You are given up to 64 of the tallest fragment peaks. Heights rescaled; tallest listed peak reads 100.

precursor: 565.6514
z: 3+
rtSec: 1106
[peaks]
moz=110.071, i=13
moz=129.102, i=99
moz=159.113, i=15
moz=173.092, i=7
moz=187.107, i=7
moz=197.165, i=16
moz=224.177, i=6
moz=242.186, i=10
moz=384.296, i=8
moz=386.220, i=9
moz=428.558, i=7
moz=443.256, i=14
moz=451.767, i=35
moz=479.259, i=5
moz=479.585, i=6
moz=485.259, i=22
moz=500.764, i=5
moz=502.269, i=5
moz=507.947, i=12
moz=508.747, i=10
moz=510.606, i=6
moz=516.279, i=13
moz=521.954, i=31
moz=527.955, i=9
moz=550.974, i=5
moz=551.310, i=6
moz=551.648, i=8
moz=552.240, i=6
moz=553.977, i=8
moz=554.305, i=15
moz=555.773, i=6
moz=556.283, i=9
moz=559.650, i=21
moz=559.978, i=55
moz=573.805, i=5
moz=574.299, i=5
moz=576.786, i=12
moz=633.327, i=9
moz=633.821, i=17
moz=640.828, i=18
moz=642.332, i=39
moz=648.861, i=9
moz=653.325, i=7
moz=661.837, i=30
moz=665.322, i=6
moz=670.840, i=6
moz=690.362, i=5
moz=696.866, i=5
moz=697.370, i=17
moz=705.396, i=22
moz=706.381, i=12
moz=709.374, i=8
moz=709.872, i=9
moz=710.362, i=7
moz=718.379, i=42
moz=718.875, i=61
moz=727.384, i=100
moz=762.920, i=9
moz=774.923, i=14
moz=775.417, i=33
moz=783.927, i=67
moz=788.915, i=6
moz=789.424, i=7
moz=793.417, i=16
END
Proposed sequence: KLGIHEDSTNRRRL
Certainty: 0.90
Competing matches: n/a
Calculated mass: 1693.9336 Da; Error: -0.7 ppm; Explained intensity: 53%; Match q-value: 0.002; Observed mass: 1693.932 Da
Peak labels: 727.384 y12++, 783.927 y13++, 718.875 y12-NH3++, 559.978 parent-NH3+++, 718.379 y12-H2O++, 642.332 y10++, 451.767 y7++, 775.417 b7-H2O, 485.259 y12+++, 559.650 parent-H2O+++, 633.821 y10-NH3++, 793.417 b7, 774.923 y13-H2O++, 443.256 y7-NH3++, 110.071 imm H, 242.186 b2, 633.327 y10-H2O++, 224.177 b2-H2O, 690.362 y11-NH3++, 573.805 y9++, 500.764 y8-NH3++

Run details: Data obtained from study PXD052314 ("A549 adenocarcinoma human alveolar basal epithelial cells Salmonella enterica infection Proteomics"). Species listed for the study: Escherichia coli and Homo sapiens. Proteolytic digestion was not part of the sample preparation. Run on Orbitrap Exploris 480, fragmented with HCD.